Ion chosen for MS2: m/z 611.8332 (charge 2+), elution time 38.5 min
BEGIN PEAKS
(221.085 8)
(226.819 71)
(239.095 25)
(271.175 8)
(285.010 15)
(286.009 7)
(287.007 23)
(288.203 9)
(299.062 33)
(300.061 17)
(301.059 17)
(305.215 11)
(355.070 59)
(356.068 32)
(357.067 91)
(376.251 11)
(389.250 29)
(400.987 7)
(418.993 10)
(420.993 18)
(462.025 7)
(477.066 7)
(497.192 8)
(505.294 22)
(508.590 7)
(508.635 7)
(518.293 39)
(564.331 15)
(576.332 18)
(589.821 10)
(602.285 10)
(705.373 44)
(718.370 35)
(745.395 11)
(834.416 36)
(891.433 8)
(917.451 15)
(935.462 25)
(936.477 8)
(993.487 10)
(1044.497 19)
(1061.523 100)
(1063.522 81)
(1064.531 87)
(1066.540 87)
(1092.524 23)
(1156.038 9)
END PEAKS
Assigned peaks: y2 +LR (288.203), y3 +T (389.250), y4 +E (518.293), y6 +AE (718.370), b1 +(tmtpro)-A (376.251), b2 +E (505.294), b3 +A (576.332), b4 +E (705.373), b5 +E (834.416), b6 +T (935.462), y2-NH3 (271.175), b6-H2O (917.451), tag ion (305.215)
Plausible peptides: {"(tmtpro)-AEAEETLR": "very high"}
PTMs: a TMTpro tag on the N-terminus
Molecular formula: C45[13C]7H88N12[15N]2O19
Precursor mass error: -0.6 ppm
Matched intensity: 24%
Backbone bonds with an ion: 6 of 7
Protein: Transcription-repair-coupling factor (mfd, Q6MGN1)
Protein positions: 255-262
Measured neutral mass: 1221.652 Da
Order not shown by the fragments: L7-R8

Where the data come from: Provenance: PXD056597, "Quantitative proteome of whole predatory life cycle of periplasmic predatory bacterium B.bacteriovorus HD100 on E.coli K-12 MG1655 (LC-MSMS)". In terms of species, the sample is from Bdellovibrio bacteriovorus HD100. Sample conditions: strain: HD100 and K-12 MG1655; material: cell pellet; genotype: wild type; medium: Ca/HEPES buffer. Peptides were produced with trypsin as the protease. The mass spectrometer was Orbitrap Fusion Lumos.